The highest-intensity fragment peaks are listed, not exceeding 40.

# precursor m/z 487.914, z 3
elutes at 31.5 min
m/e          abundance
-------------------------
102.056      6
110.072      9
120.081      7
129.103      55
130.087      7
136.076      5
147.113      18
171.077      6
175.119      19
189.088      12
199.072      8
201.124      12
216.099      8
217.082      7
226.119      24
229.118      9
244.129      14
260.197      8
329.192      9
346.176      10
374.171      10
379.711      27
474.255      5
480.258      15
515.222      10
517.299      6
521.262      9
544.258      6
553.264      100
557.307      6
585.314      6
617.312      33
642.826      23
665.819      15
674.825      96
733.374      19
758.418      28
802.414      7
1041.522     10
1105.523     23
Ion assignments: 147.113 is y1 +K, 260.197 is y2 +L, 517.299 is y4 +EQ, 733.374 is y6 +SE, 1105.523 is y10, 553.264 is y10²⁺, 617.312 is y11²⁺ +K, 674.825 is y12²⁺ +D, 229.118 is b2 +ID, 129.103 is y1-H2O, 130.087 is y1-NH3, 1041.522 is y10-CH4SO, 521.262 is y10-CH4SO²⁺, 544.258 is y10-H2O²⁺, 585.314 is y11-CH4SO²⁺, 642.826 is y12-CH4SO²⁺, 665.819 is y12-H2O²⁺, 201.124 is a2, 189.088 is int SE-CO, 199.072 is int SE-H2O, 217.082 is int SE, 226.119 is int PGA, 244.129 is int DK, 102.056 is immonium E
Call: IDKPGAM(+15.99)SEEQLK (0.99)
Molecular formula: C61H104N16O23S
Monoisotopic mass: 1460.7181 Da
Share of listed intensity explained: 74%
Cleavages seen: 7 of 12
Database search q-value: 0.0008
Source protein: small monomeric GTPase (WBGene00090839, A0A2A6BWZ1)
Location: 132-144
Protein's organism: Pristionchus pacificus

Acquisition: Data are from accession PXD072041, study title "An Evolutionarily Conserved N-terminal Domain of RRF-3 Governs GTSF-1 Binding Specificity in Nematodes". Organisms in this study: Caenorhabditis briggsae and Pristionchus pacificus. Recorded for this sample: material: whole animals (gravid adults); genotype: wild type; treatment: IgG control (rabbit IgG); time: adult; extract: immunoprecipitation. Digestion was done with trypsin. Setup: Q Exactive Plus, HCD.